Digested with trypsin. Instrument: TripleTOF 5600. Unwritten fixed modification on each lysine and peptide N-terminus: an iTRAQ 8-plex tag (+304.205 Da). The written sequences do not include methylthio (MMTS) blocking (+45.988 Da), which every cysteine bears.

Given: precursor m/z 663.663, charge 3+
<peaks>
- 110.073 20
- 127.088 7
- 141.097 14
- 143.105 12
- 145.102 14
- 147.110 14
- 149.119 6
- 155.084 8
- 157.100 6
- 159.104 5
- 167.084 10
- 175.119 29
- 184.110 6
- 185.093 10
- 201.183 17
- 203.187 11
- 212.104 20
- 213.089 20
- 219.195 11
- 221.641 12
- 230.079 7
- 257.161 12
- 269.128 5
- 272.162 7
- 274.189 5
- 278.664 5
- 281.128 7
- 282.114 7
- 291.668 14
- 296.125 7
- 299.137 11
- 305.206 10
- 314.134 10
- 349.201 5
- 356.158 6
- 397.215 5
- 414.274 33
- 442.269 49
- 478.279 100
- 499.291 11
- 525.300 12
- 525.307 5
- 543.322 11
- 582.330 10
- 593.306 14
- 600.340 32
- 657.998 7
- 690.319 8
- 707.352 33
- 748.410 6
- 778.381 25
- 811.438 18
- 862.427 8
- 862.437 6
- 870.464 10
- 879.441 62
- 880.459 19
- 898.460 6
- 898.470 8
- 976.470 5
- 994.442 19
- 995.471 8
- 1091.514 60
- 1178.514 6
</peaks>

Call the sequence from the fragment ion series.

From precursor m/z 663.663 and charge 3+, the neutral mass comes to 1987.967 Da.

y ions in order from the C-terminus, measured from water plus a proton (19.018):
y1 175.119: +156.101 = R
y2 274.189: +99.070 = V
y4 478.279: +204.090 = maybe F + G; order not shown
y5 593.306: +115.027 = D
y6 707.352: +114.046 = N
y7 778.381: +71.029 = A
y8 879.441: +101.060 = T
y10 1091.514: +212.073 = maybe D + P; order not shown
Step from the final y ion to the whole peptide (MH+): 897.46 = residues left unassigned

Stepping through the b ions from the N-terminus, beginning from a proton (1.007):
b1 442.269: +441.262 = H with the terminal +304.21
b2 543.322: +101.053 = T
b3 600.340: +57.018 = G
b5 811.438: +211.098 = maybe N + P; order not shown
b6 898.470: +87.032 = S

That gives HTG<211.098>S<212.073>TAND<204.090>VR; these steps do not settle the rest.

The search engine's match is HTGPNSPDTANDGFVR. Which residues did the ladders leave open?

PN weighs 211.096, for the gap of 211.098.
PD weighs 212.080, for the gap of 212.073.
GF weighs 204.090, for the gap of 204.090.
Its calculated mass is 1987.965 Da, and the precursor gives 1987.967.

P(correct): 0.99
Interpreted peaks: immonium H = 110.07 | y1 = 175.12 | internal-PN-CO = 184.11 | internal-SP = 185.09 | internal-PN = 212.10 | internal-PD = 213.09 | b1++ = 221.64 | internal-ND = 230.08 | y2-NH3 = 257.16 | b2++ = 272.16 | y2 = 274.19 | b3-H2O++ = 291.67 | internal-PDT-H2O = 296.13 | internal-PNS = 299.14 | internal-PDT = 314.13 | b4++ = 349.20 | internal-GPNS = 356.16 | b5-H2O++ = 397.22 | a1 = 414.27 | b1 = 442.27 | y4 = 478.28 | b2-H2O = 525.31 | b2 = 543.32 | b3-H2O = 582.33 | y5 = 593.31 | b3 = 600.34 | p-NH3+++ = 658.00 | y6-NH3 = 690.32 | y6 = 707.35 | y7 = 778.38 | b5 = 811.44 | y8 = 879.44 | b6-H2O = 880.46 | b6 = 898.47 | y9 = 994.44 | y10 = 1091.51